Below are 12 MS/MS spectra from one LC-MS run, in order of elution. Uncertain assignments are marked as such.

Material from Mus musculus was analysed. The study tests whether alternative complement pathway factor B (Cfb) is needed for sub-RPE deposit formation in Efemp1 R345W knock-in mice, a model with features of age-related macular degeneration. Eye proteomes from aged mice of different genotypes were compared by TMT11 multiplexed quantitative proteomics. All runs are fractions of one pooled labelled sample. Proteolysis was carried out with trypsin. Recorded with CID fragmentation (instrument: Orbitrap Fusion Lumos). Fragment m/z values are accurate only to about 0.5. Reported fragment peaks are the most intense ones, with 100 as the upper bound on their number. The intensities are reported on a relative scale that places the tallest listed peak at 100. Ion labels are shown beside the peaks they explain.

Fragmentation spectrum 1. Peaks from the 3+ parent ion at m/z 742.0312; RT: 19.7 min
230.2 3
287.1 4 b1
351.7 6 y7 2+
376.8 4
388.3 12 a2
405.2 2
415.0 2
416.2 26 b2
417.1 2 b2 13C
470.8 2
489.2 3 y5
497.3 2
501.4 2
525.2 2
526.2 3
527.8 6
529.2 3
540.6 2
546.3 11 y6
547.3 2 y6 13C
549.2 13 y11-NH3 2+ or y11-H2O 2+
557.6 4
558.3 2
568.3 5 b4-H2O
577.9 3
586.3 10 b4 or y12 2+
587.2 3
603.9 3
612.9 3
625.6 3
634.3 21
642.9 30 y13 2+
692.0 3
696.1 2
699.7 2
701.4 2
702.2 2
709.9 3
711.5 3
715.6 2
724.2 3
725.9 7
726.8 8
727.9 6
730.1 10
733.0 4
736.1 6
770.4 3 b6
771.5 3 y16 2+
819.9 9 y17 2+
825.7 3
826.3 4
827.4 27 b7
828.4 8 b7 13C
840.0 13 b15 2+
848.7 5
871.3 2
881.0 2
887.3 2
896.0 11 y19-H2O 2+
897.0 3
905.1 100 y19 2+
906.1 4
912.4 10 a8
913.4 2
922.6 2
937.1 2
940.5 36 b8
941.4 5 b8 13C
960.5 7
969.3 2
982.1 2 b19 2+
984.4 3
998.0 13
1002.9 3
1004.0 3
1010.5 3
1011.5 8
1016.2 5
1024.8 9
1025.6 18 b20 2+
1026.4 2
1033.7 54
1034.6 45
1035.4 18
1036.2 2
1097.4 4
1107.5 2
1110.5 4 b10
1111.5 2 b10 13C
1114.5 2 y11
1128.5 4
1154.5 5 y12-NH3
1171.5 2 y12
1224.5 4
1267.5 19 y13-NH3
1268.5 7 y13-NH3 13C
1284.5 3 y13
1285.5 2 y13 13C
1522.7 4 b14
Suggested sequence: [TMT6plex]-GEP[Oxidation]GPSGLP[Oxidation]GP[Oxidation]P[Oxidation]GERGGP[Oxidation]GSR (confidence 75%) / other (confidence 25%)
Observed mass: 2223.072 Da

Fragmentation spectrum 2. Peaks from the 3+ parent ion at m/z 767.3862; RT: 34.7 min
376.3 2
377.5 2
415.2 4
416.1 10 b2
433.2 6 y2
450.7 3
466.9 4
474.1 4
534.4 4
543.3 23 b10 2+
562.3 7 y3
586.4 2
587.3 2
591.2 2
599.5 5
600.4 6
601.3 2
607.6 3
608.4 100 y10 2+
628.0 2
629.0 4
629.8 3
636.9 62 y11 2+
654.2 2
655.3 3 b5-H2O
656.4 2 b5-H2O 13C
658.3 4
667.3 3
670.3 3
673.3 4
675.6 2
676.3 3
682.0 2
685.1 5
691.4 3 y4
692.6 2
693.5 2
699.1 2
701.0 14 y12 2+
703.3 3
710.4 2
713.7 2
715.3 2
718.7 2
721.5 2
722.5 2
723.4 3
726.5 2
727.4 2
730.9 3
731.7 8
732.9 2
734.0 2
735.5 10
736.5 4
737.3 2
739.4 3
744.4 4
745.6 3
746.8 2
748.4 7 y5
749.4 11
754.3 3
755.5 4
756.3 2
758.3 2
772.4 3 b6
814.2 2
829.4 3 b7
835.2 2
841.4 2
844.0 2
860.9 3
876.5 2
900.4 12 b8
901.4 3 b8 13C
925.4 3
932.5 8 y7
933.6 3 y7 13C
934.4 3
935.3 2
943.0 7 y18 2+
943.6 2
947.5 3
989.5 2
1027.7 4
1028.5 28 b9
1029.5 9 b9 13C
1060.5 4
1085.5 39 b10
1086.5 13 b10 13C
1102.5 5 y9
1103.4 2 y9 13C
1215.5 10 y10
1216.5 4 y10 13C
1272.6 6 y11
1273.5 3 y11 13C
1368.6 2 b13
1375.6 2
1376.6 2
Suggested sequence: [TMT6plex]-GEP[Oxidation]GSVGAQGP[Oxidation]P[Oxidation]GPSGEEGK[TMT6plex] (confidence 70%) / other (confidence 30%)
Observed mass: 2299.137 Da

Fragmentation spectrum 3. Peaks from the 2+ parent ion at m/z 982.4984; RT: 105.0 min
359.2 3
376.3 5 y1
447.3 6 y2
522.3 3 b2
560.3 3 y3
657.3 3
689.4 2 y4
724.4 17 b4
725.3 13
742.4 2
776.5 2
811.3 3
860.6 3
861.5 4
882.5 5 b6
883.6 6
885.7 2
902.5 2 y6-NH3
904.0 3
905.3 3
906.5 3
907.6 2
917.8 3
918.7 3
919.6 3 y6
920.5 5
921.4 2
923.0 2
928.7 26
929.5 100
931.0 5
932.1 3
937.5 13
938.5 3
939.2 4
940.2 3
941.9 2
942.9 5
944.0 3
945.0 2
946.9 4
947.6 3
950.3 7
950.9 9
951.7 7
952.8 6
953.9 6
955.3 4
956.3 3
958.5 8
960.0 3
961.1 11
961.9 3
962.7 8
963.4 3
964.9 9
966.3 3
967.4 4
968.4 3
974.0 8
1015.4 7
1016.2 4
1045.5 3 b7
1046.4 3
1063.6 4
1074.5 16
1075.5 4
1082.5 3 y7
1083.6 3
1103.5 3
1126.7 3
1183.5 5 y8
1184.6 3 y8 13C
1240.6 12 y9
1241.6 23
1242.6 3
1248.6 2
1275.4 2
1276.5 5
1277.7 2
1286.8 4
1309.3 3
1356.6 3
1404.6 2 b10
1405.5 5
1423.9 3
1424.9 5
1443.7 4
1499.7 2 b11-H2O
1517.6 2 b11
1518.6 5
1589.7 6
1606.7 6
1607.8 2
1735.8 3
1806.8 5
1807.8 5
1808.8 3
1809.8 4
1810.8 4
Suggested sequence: [TMT6plex]-EYSDGTYTEEIAK[TMT6plex] (confidence 90%)
Formula: C81[13C]8H136N16[15N]2O31
Precursor error: -0.3 ppm
Intensity explained: 14%
Observed mass: 1962.982 Da

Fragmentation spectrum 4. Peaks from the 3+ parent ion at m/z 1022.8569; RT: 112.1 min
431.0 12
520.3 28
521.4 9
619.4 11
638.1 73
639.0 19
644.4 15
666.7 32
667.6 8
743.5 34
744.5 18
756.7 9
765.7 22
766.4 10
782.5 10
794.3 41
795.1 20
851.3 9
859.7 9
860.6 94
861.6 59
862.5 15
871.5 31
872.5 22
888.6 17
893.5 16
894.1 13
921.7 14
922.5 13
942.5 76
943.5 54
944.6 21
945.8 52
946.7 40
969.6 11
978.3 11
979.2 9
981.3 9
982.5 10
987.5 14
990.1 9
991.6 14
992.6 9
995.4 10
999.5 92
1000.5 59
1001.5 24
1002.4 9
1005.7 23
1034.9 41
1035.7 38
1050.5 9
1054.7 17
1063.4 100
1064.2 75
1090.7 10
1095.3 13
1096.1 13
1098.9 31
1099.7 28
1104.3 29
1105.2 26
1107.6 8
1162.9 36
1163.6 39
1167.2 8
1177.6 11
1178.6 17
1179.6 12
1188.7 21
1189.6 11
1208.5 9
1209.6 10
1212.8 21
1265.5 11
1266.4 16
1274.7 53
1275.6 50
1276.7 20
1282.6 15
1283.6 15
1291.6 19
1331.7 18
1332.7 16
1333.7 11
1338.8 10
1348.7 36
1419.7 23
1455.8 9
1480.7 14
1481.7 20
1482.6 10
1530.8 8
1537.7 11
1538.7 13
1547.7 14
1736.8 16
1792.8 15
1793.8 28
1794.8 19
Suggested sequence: unidentified
Observed mass: 3065.549 Da

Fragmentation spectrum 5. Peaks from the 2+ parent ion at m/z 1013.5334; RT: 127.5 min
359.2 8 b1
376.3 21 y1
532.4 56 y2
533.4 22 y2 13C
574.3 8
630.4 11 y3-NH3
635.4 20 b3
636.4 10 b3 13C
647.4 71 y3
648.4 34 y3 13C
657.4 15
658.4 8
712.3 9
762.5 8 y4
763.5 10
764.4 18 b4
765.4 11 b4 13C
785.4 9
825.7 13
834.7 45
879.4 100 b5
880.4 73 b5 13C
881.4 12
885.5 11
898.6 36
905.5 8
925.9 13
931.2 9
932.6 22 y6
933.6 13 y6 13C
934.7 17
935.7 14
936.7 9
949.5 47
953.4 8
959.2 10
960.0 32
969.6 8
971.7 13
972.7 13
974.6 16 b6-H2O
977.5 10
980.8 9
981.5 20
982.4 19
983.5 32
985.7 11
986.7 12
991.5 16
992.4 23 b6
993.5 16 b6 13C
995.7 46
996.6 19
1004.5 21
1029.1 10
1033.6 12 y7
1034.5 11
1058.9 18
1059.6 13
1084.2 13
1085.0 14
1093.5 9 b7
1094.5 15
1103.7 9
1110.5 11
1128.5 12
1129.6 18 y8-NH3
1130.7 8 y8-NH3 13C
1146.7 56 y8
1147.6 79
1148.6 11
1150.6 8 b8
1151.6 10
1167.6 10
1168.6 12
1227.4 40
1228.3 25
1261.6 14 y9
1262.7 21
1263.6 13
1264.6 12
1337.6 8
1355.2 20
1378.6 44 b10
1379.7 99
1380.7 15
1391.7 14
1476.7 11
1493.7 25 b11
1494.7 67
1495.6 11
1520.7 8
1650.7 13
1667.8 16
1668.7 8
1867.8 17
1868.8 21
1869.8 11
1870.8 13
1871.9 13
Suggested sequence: [TMT6plex]-EFEEDLTGIDDRK[TMT6plex] at M+1 (confidence 99%)
Formula: C82[13C]8H143N19[15N]2O31
Intensity explained: 36%
Observed mass: 2025.052 Da (M+1 peak)

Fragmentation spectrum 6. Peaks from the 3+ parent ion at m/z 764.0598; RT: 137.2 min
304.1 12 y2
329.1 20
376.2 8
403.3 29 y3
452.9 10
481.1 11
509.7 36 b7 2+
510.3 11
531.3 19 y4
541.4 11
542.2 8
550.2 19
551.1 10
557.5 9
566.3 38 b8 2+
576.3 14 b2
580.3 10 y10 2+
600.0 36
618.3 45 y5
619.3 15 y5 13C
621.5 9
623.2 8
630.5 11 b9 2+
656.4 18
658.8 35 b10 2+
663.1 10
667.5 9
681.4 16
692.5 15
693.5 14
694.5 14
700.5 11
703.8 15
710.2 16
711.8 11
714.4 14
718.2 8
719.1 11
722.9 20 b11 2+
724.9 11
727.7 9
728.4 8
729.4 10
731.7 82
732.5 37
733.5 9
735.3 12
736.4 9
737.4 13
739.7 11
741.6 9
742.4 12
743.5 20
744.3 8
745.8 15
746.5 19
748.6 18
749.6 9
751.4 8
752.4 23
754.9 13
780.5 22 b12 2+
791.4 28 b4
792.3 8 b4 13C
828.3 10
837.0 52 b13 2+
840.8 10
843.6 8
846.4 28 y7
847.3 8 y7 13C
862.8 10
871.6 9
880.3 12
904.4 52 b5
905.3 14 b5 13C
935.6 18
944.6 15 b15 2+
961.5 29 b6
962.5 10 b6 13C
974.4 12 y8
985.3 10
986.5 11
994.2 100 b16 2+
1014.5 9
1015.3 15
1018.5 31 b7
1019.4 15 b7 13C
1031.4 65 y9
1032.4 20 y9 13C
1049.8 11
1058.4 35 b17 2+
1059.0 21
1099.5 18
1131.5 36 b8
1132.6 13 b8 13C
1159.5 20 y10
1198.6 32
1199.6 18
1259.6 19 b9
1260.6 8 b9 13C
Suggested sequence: [TMT6plex]-W[Dioxidation]QSQLGGLQGQDLSQVER (confidence 85%) / other (confidence 15%)
Formula: C94[13C]4H157N28[15N]O34
Precursor error: +1.0 ppm
Intensity explained: 50%
Observed mass: 2289.158 Da

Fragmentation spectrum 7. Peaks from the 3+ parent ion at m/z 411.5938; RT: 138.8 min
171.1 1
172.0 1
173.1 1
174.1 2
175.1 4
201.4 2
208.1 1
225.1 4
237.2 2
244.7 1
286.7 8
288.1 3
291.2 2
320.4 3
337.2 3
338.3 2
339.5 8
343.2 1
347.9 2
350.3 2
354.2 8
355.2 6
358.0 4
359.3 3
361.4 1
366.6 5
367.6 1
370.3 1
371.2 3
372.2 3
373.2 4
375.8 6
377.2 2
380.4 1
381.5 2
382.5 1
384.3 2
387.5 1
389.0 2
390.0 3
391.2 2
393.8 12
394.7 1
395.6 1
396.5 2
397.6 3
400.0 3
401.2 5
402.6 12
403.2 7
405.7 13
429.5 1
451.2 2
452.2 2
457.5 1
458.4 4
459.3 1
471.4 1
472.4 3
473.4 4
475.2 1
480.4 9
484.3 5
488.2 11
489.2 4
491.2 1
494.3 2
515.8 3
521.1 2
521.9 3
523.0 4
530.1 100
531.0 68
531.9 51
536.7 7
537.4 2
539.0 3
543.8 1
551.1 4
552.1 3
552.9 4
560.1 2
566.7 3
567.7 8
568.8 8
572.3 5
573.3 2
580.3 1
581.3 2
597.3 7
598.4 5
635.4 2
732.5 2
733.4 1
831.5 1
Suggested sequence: no reliable match
Observed mass: 1231.760 Da

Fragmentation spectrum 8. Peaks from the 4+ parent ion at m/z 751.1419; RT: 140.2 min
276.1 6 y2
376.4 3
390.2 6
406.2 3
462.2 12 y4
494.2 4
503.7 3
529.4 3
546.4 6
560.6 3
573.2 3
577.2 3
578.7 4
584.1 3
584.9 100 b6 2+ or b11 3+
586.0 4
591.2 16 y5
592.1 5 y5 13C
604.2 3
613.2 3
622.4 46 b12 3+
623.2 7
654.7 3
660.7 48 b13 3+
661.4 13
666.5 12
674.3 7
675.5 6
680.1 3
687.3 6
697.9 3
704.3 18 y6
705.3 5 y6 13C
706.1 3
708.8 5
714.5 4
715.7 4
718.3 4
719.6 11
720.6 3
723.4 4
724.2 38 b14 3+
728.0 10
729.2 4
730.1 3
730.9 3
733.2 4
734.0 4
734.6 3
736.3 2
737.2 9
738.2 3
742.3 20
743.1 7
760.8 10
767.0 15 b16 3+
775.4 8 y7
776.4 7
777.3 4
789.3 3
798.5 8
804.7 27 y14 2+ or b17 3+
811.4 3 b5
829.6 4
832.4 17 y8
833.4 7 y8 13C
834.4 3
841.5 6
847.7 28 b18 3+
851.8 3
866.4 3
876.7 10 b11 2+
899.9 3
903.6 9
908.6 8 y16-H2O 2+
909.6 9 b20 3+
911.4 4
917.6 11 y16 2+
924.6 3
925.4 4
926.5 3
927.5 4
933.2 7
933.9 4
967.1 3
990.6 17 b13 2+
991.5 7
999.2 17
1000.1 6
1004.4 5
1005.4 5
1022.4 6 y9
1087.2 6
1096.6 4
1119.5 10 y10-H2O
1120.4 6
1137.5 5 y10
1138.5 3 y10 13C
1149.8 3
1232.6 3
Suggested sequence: [TMT6plex]-YPALHK[TMT6plex]PENQDIDW[Trp->Kynurenin]GALEGETR (confidence 90%)
Formula: C127[13C]8H207N33[15N]2O42
Precursor error: +1.3 ppm
Intensity explained: 56%
Observed mass: 3000.538 Da

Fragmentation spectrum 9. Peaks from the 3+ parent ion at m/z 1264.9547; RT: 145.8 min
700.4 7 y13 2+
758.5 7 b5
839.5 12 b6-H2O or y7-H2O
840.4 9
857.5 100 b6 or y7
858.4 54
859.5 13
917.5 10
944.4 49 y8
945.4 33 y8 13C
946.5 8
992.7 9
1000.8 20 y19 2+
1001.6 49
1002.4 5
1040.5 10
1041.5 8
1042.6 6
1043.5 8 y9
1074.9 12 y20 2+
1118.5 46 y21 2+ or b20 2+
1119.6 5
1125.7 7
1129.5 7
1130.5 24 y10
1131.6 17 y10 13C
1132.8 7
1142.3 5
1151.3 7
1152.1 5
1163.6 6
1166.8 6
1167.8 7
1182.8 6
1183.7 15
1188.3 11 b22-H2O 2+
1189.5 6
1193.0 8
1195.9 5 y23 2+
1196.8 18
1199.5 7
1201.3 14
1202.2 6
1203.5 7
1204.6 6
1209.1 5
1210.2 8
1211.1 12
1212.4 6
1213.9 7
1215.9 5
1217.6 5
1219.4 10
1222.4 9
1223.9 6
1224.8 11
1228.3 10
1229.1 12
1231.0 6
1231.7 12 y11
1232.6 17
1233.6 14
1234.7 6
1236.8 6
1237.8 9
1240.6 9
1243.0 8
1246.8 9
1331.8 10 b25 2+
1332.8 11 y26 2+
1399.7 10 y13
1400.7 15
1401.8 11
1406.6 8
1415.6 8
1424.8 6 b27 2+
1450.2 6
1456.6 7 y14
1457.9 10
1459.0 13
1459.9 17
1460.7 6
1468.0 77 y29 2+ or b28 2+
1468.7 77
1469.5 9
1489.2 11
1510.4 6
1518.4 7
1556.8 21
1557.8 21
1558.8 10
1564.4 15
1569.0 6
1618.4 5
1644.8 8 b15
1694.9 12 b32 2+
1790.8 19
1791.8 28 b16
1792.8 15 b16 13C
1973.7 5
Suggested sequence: [TMT6plex]-VLSQTVPSSGTN[Deamidated]GVSM[Oxidation]PADC[Carbamidomethyl]TGPATSVSPENLTQR at M+1 (confidence 40%) / [TMT6plex]-VLSQTVPSSGTNGVSM[Oxidation]PADC[Carbamidomethyl]TGPATSVSPENLTQR at M+2 (confidence 40%) / other (confidence 20%)
Observed mass: 3791.842 Da (M+1 peak)

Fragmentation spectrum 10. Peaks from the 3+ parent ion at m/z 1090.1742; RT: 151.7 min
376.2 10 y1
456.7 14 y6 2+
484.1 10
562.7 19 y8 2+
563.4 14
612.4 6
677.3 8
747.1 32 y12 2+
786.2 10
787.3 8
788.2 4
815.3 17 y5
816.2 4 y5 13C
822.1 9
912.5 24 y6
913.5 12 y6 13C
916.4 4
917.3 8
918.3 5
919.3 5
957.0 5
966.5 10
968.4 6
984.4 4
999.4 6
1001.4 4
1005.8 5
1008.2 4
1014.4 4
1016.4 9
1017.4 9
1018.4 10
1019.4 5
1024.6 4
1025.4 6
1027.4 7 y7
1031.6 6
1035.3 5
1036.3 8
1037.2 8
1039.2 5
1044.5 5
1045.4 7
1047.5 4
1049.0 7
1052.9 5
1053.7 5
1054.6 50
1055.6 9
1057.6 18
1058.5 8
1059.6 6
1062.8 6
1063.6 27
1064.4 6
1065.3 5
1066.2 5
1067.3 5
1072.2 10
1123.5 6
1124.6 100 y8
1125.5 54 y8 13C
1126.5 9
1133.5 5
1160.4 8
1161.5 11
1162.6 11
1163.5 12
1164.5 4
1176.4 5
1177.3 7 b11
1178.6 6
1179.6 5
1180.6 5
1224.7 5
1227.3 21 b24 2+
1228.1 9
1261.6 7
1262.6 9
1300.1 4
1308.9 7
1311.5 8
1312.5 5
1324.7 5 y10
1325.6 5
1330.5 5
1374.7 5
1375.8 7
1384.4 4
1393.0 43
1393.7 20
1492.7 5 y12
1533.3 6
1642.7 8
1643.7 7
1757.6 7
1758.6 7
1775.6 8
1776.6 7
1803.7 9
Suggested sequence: C[Carbamidomethyl]GPGEPAYTDEPVNMSAPATVPDPPENVK[TMT6plex] (confidence 90%)
Formula: C138[13C]4H219N34[15N]O49S2
Precursor error: -7.9 ppm
Intensity explained: 32%
Observed mass: 3267.501 Da

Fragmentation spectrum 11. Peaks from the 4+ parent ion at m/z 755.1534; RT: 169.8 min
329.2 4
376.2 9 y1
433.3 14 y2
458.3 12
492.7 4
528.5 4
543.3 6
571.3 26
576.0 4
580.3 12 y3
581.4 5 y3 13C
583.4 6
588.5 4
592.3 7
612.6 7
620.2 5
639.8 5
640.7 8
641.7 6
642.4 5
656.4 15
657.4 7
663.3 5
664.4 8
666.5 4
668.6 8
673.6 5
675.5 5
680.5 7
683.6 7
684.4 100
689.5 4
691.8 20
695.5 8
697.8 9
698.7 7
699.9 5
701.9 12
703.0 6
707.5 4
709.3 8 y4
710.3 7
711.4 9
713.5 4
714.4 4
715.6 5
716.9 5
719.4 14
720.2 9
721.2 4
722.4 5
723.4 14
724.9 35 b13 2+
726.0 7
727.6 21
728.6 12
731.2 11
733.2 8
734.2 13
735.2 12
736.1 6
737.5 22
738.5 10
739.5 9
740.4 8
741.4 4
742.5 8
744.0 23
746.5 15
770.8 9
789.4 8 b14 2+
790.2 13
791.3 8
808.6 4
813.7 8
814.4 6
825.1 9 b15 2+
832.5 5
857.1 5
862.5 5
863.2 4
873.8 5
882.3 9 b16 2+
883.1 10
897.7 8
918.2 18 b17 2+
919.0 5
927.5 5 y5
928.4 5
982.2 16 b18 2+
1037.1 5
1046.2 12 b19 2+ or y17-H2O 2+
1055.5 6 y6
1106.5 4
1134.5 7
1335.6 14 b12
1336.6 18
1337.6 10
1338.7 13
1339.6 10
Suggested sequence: [TMT6plex]-AVGRPAQLGAQGLEADAQQW[Dioxidation]EFGK[TMT6plex] (confidence 85%) / other (confidence 15%)
Formula: C127[13C]8H211N35[15N]2O41
Precursor error: +2.4 ppm
Intensity explained: 18%
Observed mass: 3016.584 Da

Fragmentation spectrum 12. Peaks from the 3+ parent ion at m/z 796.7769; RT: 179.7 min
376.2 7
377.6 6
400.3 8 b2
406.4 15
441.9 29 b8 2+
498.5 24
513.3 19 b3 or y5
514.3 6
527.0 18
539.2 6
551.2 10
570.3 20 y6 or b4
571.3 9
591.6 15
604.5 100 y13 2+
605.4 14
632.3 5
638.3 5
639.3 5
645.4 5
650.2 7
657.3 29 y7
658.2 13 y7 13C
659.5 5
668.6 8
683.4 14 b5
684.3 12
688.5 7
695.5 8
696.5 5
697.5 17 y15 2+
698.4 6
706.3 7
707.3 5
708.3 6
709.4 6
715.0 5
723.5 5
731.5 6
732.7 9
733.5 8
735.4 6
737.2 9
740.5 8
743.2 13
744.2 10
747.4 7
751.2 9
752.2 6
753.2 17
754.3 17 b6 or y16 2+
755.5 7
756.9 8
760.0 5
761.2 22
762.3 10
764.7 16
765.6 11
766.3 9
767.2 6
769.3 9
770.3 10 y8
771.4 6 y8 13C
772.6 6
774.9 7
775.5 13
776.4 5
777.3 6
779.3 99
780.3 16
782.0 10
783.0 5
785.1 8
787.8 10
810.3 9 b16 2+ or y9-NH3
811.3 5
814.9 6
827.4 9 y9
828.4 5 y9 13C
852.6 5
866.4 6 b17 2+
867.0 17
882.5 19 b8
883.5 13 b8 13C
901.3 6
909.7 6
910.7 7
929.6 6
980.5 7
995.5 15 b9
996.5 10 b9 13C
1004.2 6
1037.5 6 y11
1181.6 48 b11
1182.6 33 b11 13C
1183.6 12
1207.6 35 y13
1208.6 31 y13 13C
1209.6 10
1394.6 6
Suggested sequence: [TMT6plex]-GLP[Oxidation]GIAGALGEP[Oxidation]GPLGISGPP[Oxidation]GAR (confidence 65%) / [TMT6plex]-GLP[Oxidation]GIAGALGEP[Oxidation]GPLGISGP[Oxidation]PGAR (confidence 5%) / other (confidence 30%)
Observed mass: 2387.309 Da